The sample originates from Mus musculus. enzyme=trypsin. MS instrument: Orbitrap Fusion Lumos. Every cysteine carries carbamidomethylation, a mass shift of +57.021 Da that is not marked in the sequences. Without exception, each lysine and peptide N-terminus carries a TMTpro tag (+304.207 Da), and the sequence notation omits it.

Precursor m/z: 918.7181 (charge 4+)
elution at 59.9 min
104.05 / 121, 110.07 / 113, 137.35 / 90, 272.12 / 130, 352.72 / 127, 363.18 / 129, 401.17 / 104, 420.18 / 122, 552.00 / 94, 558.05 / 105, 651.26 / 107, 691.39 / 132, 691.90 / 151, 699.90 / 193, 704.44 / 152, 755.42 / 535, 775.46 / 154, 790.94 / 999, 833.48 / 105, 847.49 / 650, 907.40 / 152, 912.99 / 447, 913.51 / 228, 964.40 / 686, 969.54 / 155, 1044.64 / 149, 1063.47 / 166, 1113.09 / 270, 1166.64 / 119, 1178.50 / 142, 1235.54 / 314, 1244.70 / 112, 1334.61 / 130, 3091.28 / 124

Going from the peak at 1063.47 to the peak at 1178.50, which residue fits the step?
Gap of 115.03 observed, consistent with residue mass 115.03 for aspartate (D).

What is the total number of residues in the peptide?
Residues: 33.

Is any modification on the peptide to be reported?
Modifications to report: none.

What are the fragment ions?
363.18: y3
907.40: y8
964.40: y9
1063.47: y10
1178.50: y11
1235.54: y12
1334.61: y13
704.44: b4
775.46: b5
1044.64: b8
1244.70: b10
691.39: b11(2+)
755.42: b12(2+)
790.94: b13(2+)
847.49: b14(2+)
912.99: b15(2+)
969.54: b16(2+)
1113.09: b19(2+)
272.12: int. VGD
401.17: int. IGDD
104.05: Imm-M
110.07: Imm-H
691.90: b11(2+)+i

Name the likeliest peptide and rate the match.
SALQAIGVEAHQAIMIGDDIVGDVGGAQQCGMR [almost certain]

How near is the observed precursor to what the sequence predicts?
Taking 918.7120 as the calculated m/z, the error equals +6.6 ppm.

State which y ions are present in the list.
y3, y8, y9, y10, y11, y12 and y13.